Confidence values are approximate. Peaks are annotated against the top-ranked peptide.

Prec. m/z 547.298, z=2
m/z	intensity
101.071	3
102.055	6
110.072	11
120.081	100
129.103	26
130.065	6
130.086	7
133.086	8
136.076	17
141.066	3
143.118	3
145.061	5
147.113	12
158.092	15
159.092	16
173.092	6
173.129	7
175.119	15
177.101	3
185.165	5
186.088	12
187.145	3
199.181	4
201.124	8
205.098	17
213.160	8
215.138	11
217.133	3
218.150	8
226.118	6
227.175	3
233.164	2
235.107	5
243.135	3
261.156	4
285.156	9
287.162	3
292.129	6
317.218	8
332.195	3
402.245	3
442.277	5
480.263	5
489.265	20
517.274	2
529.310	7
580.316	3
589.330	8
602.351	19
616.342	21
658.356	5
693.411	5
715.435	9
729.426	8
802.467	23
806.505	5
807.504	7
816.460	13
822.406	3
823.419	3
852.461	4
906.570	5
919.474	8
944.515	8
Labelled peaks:
m/z 120.081: immonium F
m/z 129.103: y1-18
m/z 130.086: y1-17
m/z 145.061: b2
m/z 147.113: y1
m/z 201.124: y2-17
m/z 218.150: y2
m/z 292.129: b3
m/z 317.218: y3
m/z 489.265: y5
m/z 602.351: y6
m/z 715.435: y7
m/z 802.467: y8
Top hit: SGFSLLGDVAK - confident
Modifications: none
Calculated monoisotopic mass: 1092.5815 Da
Matched intensity: 42%
Cleavages seen: 8 of 10
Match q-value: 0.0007

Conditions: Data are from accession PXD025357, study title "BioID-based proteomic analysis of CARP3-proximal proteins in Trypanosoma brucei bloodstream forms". Species: Trypanosoma brucei. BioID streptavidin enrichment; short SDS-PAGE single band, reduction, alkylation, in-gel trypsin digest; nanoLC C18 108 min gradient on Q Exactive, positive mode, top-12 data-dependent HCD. The sample: material: cells; time: bloodstream form. Proteolysis was carried out with trypsin. Acquisition was done on Q Exactive. Note that fragments of known charge are reported as if singly charged.